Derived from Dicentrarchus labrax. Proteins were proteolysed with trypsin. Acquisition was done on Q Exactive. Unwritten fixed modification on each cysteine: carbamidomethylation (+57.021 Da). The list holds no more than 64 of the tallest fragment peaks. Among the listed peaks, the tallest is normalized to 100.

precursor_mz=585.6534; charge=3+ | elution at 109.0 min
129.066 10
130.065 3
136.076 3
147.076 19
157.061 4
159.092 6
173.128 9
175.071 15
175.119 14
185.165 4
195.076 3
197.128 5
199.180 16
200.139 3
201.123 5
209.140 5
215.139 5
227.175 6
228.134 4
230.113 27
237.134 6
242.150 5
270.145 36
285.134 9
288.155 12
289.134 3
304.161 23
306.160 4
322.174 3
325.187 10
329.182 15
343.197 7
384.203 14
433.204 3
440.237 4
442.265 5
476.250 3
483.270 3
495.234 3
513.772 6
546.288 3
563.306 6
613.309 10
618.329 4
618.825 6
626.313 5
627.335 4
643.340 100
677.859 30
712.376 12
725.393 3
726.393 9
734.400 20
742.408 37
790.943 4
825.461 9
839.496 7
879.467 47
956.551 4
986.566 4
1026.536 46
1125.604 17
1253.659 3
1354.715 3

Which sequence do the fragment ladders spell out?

For the precursor at m/z 585.6534 in charge state 3+, the neutral mass is 1753.938 Da.

Here is the y series, read from the C-terminus and starting from water plus a proton (19.018):
y1 175.119: +156.101 = R
y2 304.161: +129.042 = E
y3 433.204: +129.043 = E
y4 546.288: +113.084 = L/I
y5 643.340: +97.052 = P
y6 742.408: +99.068 = V
y7 879.467: +137.059 = H
y8 1026.536: +147.069 = F
y9 1125.604: +99.068 = V
y10 1253.659: +128.055 = Q
y11 1354.715: +101.056 = T
Between the last y ion and the whole peptide (MH+): 400.23 = a stretch that the mass alone does not identify

The b-ion series, read from the N-terminus, with a start of 1.007 (one proton):
b2 175.071: +174.064 = a gap consistent with S + S
b3 288.155: +113.084 = L/I

Given the precursor mass, the b ion at 288.155 and the y ion at 1354.715 break bonds that are 113.08 apart: L/I

So far the sequence reads [174.064]LLTQVFHVPLEER, with masses in place of the unread parts. L is written for L/I.

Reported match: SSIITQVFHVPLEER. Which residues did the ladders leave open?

174.064 = SS (calculated 174.064)
The peptide's calculated mass is 1753.936 Da.

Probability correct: 0.99
Peaks accounted for: 175.119 is y1, 304.161 is y2, 433.204 is y3, 546.288 is y4, 643.340 is y5, 322.174 is y5++, 742.408 is y6, 879.467 is y7, 440.237 is y7++, 1026.536 is y8, 513.772 is y8++, 1125.604 is y9, 563.306 is y9++, 1253.659 is y10, 627.335 is y10++, 1354.715 is y11, 677.859 is y11++, 734.400 is y12++, 790.943 is y13++, 175.071 is b2, 288.155 is b3, 726.393 is b13++, 626.313 is y5-NH3, 618.329 is y10-H2O++, 618.825 is y10-NH3++, 825.461 is y14-H2O++, 157.061 is b2-H2O, 270.145 is b3-H2O, 147.076 is a2, 173.128 is int. SI-CO, 197.128 is int. VP, 199.180 is int. II-CO, 200.139 is int. QV-CO, 201.123 is int. SI, 209.140 is int. HV-CO, 215.139 is int. IT, 227.175 is int. II, 228.134 is int. QV, 230.113 is int. TQ, 237.134 is int. HV, 285.134 is int. FH, 325.187 is int. ITQ-H2O, 329.182 is int. TQV, 343.197 is int. ITQ, 384.203 is int. VFH, 442.265 is int. ITQV, 476.250 is int. TQVF, 483.270 is int. VFHV